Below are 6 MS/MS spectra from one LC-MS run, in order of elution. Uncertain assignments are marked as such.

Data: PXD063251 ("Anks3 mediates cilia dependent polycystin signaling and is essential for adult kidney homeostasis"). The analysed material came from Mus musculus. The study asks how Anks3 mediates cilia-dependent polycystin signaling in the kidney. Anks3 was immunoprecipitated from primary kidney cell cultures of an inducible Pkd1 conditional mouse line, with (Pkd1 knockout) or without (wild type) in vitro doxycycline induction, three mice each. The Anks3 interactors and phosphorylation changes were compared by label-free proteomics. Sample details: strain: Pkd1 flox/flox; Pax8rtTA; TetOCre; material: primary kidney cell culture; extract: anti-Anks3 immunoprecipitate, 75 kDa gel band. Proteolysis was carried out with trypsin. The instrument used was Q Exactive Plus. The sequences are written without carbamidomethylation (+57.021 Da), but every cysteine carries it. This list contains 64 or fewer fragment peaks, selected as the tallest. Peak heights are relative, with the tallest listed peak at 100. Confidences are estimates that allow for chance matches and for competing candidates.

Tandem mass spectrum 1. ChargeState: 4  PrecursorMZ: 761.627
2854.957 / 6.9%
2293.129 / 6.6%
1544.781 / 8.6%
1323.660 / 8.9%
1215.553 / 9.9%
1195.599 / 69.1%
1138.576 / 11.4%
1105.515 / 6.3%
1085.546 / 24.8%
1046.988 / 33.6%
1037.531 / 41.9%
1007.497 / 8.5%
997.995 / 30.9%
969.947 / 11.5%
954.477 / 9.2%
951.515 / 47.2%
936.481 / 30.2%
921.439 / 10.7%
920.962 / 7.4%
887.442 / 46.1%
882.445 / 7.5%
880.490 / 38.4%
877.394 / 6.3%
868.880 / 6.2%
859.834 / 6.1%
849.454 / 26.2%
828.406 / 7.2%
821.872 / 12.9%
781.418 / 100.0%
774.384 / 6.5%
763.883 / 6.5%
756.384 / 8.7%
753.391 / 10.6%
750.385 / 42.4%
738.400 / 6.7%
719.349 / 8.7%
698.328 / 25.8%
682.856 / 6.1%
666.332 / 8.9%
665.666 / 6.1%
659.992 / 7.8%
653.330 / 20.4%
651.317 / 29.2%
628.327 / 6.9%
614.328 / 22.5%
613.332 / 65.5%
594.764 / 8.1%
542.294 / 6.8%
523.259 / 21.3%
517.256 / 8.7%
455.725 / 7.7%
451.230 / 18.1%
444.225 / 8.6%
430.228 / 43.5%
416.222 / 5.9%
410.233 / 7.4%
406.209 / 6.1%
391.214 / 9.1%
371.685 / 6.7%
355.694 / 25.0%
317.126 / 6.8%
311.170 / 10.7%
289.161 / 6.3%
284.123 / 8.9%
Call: KAEAAAAPAVAPGPAQPGHVS[+79.9663]PTPATTSPGEK
Est. probability: 0.85
Marked peaks: y4 at 430.23, y5 at 517.26, y7 at 719.35, y9 at 887.44, y9^2+ at 444.23, y11 at 1085.55, y16^2+ at 821.87, y18^2+ at 921.44, y19^2+ at 969.95, y21^2+ at 1046.99, y21^3+ at 698.33, b6 at 542.29, b7 at 613.33, b8^2+ at 355.69, b9 at 781.42, b9^2+ at 391.21, b10 at 880.49, b11 at 951.52, y16-H3PO4 at 1544.78, y17-NH3^2+ at 877.39, y19-H3PO4^2+ at 920.96, y21-H3PO4^2+ at 998.00, b3-H2O at 311.17, int PGE at 284.12, int PGPAQ at 451.23

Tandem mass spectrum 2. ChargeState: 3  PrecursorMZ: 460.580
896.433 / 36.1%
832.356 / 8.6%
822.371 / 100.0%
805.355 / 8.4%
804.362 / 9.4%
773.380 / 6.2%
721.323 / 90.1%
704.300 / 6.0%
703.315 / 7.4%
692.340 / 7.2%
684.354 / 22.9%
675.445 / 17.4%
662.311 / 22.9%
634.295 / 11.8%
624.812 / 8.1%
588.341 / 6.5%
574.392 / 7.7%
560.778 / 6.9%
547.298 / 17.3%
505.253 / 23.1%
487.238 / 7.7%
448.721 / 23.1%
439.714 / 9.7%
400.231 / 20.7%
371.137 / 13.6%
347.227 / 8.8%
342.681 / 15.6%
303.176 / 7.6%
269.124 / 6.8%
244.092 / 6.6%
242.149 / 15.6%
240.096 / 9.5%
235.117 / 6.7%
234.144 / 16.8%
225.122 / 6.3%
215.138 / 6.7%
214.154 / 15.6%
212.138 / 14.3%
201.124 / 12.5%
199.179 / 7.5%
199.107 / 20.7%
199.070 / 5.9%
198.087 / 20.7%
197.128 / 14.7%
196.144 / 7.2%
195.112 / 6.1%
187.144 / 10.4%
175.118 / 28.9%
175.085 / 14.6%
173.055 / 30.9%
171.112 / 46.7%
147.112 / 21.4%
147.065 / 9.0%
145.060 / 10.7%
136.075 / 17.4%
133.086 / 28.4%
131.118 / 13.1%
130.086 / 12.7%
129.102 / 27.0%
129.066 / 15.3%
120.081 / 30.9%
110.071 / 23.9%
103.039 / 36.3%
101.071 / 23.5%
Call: IQQLPDHFGPAR picked at isotope +1
Est. probability: 0.99
Marked peaks: y1 at 175.12, y4 at 400.23, y5 at 547.30, y6 at 684.35, y6^2+ at 342.68, y8 at 896.43, y8^2+ at 448.72, b2 at 242.15, y8-H2O^2+ at 439.71, y10-NH3^2+ at 560.78, y11-NH3^2+ at 624.81, b2-NH3 at 225.12, a2 at 214.15, imm. Q at 101.07, imm. H at 110.07, imm. F at 120.08

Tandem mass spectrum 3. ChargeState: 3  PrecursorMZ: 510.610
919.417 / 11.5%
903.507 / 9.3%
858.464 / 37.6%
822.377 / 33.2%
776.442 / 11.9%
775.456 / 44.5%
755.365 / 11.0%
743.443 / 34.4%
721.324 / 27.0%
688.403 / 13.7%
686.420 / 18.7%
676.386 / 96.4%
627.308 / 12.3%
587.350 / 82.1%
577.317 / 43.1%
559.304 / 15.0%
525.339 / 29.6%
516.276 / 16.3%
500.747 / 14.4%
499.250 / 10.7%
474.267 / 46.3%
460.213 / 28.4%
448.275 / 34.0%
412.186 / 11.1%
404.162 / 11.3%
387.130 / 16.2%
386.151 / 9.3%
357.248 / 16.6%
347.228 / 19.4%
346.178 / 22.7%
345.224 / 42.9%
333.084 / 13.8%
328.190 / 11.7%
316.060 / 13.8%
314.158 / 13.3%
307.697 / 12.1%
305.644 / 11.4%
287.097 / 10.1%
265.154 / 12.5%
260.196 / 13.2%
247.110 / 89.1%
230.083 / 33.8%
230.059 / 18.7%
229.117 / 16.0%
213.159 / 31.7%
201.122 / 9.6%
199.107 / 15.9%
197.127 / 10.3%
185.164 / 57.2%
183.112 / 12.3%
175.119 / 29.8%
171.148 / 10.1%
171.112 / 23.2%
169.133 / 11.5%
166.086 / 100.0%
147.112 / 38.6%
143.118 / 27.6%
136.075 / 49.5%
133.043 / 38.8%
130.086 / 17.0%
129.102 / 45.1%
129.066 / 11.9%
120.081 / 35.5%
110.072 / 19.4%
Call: VLN[+0.9840]GNQQVVETSLK
Est. probability: 0.90
Competing matches: VLNGN[+0.9840]QQVVETSLK 0.10
The doubt is over which residue is modified.
Marked peaks (top candidate): y1 at 147.11, y2 at 260.20, y3 at 347.23, y4 at 448.28, y5 at 577.32, y6 at 676.39, y7 at 775.46, y8 at 903.51, b2 at 213.16, b5 at 499.25, b6 at 627.31, b7 at 755.37, y1-H2O at 129.10, y1-NH3 at 130.09, y5-H2O at 559.30, a2 at 185.16, int N[+0.9840]GN at 287.10

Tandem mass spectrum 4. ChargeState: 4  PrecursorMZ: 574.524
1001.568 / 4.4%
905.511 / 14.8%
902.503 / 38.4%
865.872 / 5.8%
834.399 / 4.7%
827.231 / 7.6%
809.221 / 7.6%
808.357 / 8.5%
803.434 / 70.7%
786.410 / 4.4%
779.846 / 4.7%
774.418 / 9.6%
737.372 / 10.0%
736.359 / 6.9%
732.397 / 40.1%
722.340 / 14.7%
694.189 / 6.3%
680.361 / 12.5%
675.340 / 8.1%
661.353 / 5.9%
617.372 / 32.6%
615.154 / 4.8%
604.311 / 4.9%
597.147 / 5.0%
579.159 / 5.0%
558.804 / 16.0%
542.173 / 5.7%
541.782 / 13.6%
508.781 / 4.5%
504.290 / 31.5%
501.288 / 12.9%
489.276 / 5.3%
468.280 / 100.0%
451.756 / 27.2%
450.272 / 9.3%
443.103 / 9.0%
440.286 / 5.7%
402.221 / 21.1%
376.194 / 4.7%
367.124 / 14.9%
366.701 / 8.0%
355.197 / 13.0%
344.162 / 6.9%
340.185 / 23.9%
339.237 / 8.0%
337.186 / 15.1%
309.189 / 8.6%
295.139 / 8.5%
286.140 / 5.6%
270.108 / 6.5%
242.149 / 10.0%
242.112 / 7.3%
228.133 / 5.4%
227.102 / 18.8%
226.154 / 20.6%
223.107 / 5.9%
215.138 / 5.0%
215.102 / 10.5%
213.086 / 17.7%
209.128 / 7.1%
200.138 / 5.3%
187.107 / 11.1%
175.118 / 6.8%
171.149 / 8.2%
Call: KPELPDGDN[-17.0265]DDDVVADISNRK
Est. probability: 0.70
Marked peaks: y4 at 504.29, y5 at 617.37, y5^2+ at 309.19, y6 at 732.40, y6^2+ at 366.70, y7 at 803.43, y7^2+ at 402.22, y8 at 902.50, y8^2+ at 451.76, y9 at 1001.57, y9^2+ at 501.29, y10^2+ at 558.80, y13^2+ at 722.34, y14^2+ at 779.85, y15^2+ at 808.36, y16^2+ at 865.87, b2 at 226.15, b3 at 355.20, b4 at 468.28, b6 at 680.36, b7 at 737.37, y7-NH3 at 786.41, b2-NH3 at 209.13, b3-H2O at 337.19, b4-H2O at 450.27, b8-H2O at 834.40, a4 at 440.29, int DV-CO at 187.11, int PD at 213.09, int DV at 215.10, int PE at 227.10, int PDG at 270.11, int VAD at 286.14, int PEL at 340.19, int DN[-17.0265]DD at 443.10

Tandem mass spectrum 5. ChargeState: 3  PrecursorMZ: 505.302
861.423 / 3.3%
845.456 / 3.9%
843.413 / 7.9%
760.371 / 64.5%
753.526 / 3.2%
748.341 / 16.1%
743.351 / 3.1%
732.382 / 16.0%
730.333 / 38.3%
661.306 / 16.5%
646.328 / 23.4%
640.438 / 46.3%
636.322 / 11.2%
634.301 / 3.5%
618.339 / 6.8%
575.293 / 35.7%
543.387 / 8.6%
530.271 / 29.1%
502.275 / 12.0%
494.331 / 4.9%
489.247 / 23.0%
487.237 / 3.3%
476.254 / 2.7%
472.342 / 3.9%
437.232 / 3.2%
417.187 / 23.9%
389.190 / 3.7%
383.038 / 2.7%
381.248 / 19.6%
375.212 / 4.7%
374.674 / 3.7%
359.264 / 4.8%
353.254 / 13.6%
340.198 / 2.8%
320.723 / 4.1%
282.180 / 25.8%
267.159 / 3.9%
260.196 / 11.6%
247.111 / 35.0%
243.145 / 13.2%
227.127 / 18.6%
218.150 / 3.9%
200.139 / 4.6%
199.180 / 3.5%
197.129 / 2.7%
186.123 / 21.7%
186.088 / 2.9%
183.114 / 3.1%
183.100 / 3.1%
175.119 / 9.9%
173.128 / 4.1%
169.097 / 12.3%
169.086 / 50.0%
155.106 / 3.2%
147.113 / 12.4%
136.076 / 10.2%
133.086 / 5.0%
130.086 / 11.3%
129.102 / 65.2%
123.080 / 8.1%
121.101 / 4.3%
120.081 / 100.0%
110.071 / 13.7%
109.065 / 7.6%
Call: RAFEAANLPALVLK picked at isotope +1
Est. probability: 0.99
Marked peaks: y1 at 147.11, y2 at 260.20, y3 at 359.26, y4 at 472.34, y5 at 543.39, y6 at 640.44, y6^2+ at 320.72, y7 at 753.53, b3 at 375.21, b5 at 575.29, b6 at 646.33, b7 at 760.37, b8^2+ at 437.23, y1-H2O at 129.10, y1-NH3 at 130.09, b7-NH3 at 743.35, b12-H2O^2+ at 618.34, a7 at 732.38, int LPA at 282.18, int PALV at 381.25, int PALVL at 494.33, imm. F at 120.08

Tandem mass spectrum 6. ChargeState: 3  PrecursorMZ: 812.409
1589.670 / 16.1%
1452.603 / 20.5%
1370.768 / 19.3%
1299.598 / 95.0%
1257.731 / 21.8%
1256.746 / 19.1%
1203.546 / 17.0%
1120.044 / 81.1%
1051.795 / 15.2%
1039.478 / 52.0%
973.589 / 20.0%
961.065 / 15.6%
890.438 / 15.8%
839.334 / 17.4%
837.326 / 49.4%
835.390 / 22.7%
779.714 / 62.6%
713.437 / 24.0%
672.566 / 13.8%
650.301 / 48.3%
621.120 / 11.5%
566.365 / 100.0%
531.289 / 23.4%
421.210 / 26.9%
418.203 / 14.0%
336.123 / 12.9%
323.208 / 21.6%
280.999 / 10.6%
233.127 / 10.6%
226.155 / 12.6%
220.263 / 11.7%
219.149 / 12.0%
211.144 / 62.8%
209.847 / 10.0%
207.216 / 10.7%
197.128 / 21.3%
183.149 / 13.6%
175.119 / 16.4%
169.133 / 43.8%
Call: none found